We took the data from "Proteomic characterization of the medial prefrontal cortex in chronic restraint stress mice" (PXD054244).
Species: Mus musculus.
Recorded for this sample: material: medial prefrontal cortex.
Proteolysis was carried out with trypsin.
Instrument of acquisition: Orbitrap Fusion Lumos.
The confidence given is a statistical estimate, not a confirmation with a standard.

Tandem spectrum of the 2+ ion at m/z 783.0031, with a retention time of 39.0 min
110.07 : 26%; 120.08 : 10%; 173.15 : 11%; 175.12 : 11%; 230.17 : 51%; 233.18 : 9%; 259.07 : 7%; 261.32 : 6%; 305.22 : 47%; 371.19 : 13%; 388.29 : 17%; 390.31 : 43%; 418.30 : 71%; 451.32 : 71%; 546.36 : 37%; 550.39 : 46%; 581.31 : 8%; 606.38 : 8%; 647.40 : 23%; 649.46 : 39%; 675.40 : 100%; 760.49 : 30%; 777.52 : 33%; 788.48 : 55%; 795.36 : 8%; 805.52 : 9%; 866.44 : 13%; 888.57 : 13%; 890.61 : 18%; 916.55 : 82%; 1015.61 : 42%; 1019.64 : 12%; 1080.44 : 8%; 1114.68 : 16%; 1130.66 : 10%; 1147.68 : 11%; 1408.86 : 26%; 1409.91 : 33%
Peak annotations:
m/z 451.32: y1 +K[+304.2071]
m/z 550.39: y2 +V
m/z 649.46: y3 +V
m/z 777.52: y4 +Q
m/z 890.61: y5 +I
m/z 1019.64: y6 +E
m/z 418.30: b1 +[+304.2071]-I
m/z 546.36: b2 +Q
m/z 675.40: b3 +E
m/z 788.48: b4 +I
m/z 916.55: b5 +Q
m/z 1015.61: b6 +V
m/z 1114.68: b7 +V
m/z 760.49: y4-NH3
m/z 1130.66: y7-NH3
m/z 390.31: a1
m/z 647.40: a3
m/z 371.19: int(QEI)
m/z 305.22: tag ion
Putative peptide: [+304.2071]-IQEIQVVK[+304.2071]
Confidence in the match: near certain, 99%
Modifications: a TMTpro tag on the N-terminus and a TMTpro tag on K8
Calculated mass: 1563.9845 Da
Precursor mass error: +4.5 ppm
Backbone bonds with an ion: 7 of 7
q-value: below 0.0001
Protein: Large ribosomal subunit protein bL19m (Mrpl19, Q9D338)
Location: 171-178
Protein's organism: Mus musculus
Precursor neutral mass: 1563.992 Da